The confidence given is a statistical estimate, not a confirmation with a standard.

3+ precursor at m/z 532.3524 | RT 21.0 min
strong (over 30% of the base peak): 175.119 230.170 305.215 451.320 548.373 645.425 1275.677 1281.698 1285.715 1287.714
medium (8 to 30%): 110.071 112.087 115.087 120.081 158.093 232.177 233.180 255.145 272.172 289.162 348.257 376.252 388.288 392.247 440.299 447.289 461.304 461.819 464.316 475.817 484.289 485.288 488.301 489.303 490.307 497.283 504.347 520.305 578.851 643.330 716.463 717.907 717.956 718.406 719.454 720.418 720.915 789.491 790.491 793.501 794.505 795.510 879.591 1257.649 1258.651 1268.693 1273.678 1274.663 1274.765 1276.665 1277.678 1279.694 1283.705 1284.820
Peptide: [TMTpro]-AAK[TMTpro]APPK[TMTpro]
Confidence: near certain, 99%
Mods: a TMTpro tag on the N-terminus, a TMTpro tag on K3 and a TMTpro tag on K7
Molecular formula: C55[13C]21H130N12[15N]6O17
Calculated mass: 1594.0388 Da
Precursor mass error: -2.1 ppm
Explained intensity: 28%
Bonds covered: 6 of 6
Protein match: Nucleolar and coiled-body phosphoprotein 1 (NOLC1, Q14978)
Location: 156-162
Precursor neutral mass: 1594.035 Da
Fragment matches:
- tag ion, 305.215
- a1, 348.257
- b1, 376.252
- b3 2+, 440.299
- b2, 447.289
- y1, 451.320
- b4 2+, 475.817
- y2, 548.373
- y3, 645.425
- y4, 716.463
- b3, 879.591

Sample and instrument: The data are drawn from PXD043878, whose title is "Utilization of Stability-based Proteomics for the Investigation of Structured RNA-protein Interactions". Sample source (organism): Homo sapiens. Sample details: strain: LNCaP; material: nuclear lysate. Proteolytic enzyme: trypsin. MS instrument: Orbitrap Exploris 480 | fragmentation: HCD.